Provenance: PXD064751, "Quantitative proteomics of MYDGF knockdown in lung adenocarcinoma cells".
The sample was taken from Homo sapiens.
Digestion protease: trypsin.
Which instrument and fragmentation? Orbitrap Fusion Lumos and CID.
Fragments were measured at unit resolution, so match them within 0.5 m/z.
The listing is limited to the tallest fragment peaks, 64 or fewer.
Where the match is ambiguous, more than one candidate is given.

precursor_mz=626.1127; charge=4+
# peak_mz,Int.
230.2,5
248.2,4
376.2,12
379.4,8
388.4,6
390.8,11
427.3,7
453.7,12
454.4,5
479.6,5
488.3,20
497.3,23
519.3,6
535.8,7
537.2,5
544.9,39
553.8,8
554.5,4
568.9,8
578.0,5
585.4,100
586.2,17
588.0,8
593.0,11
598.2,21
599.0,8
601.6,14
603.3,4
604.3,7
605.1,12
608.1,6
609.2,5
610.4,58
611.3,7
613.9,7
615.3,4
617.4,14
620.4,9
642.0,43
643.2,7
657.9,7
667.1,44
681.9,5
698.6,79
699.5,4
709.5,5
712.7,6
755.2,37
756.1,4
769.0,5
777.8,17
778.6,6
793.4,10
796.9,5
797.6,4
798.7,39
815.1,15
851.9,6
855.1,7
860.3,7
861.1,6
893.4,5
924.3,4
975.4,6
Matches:
1) [TMT6plex]-GNGTSM[Oxidation]ISLIIPPK[TMT6plex]DQISR	99%
Mass error: +5.1 ppm
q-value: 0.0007
Protein match: Eukaryotic peptide chain release factor subunit 1 (ETF1, P62495)
Position in protein: 29-47
Precursor neutral mass: 2500.422 Da
Residues whose order the peaks leave open: G1-M6, K14-R19
Matched peaks: y8^2+ 585.4 | y10^2+ 698.6 | b10^2+ 610.4 | b11^2+ 667.1 | y9^2+ 642.0 | b9-H2O^2+ 544.9 | y12^2+ 798.7 | y11^2+ 755.2 | b8^2+ 497.3 | y6^2+ 488.3 | b10-H2O^2+ 601.6 | b7^2+ 453.7 | b6 793.4 | y13^2+ 855.1